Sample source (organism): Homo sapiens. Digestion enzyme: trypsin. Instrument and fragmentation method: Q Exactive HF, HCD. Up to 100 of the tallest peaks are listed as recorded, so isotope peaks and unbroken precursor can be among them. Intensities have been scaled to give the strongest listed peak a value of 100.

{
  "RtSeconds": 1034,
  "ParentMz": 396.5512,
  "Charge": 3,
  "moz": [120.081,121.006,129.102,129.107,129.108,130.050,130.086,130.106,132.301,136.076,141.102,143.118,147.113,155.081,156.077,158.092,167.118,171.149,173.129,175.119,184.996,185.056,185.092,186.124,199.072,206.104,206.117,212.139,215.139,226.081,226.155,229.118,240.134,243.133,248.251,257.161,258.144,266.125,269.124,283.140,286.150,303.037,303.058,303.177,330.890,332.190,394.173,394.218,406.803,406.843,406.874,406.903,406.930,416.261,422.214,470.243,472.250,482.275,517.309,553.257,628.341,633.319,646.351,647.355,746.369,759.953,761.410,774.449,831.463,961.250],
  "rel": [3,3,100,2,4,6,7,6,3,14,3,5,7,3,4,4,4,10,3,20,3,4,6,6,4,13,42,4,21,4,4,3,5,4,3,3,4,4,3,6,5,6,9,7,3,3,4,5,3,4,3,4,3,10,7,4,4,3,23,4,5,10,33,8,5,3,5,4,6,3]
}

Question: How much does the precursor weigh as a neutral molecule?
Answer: M = (m/z − 1.00728) × 3 = 1186.632 Da.

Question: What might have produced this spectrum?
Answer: LENGKETLQR (99%)

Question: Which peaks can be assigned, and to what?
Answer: {"175.119": "y1", "303.177": "y2", "416.261": "y3", "517.309": "y4", "646.351": "y5", "774.449": "y6", "831.463": "y7", "243.133": "b2", "158.092": "y1-NH3", "286.150": "y2-NH3", "628.341": "y5-H2O", "215.139": "a2", "647.355": "y5 13C"}

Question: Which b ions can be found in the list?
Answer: b2.